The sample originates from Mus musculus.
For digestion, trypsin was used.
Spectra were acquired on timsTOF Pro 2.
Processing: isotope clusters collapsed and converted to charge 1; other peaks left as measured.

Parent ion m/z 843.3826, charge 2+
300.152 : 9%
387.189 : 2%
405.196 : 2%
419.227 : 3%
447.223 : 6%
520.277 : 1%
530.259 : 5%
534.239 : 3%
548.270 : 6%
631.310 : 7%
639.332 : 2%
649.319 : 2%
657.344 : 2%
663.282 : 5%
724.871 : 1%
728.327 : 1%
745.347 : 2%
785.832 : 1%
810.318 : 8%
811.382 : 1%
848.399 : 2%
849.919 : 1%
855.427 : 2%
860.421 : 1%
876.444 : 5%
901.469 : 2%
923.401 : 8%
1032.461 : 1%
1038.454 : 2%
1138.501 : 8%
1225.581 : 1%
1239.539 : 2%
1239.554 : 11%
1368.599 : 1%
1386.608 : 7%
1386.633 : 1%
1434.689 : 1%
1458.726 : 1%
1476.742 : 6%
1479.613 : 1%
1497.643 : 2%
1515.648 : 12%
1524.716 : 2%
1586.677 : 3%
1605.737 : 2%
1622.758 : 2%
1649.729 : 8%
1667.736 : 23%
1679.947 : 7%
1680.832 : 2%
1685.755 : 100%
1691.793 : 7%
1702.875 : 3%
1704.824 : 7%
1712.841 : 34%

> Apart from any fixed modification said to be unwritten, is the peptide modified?
Yes, the peptide is modified: oxidation on M9.

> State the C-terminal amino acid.
That is lysine (K).

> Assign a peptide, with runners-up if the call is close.
VAEFTTNLM[+15.9949]EEEEK
How sure: secure, 99%
Not ruled out: none

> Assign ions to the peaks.
  300.152 b3
  387.189 y3-H2O
  405.196 y3
  419.227 a4
  447.223 b4
  520.277 a5
  530.259 b5-H2O
  534.239 y4
  548.270 b5
  631.310 b6-H2O
  649.319 b6
  663.282 y5
  745.347 b7-H2O
  810.318 y6
  811.382 p-CH4SO++
  876.444 b8
  923.401 y7
  1239.539 y10
  1368.599 y11-H2O
  1386.608 y11
  1497.643 y12-H2O
  1515.648 y12
  1586.677 y13
  1685.755 p

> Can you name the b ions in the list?
b3, b4, b5, b6 and b8.

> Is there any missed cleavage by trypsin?
The peptide contains none.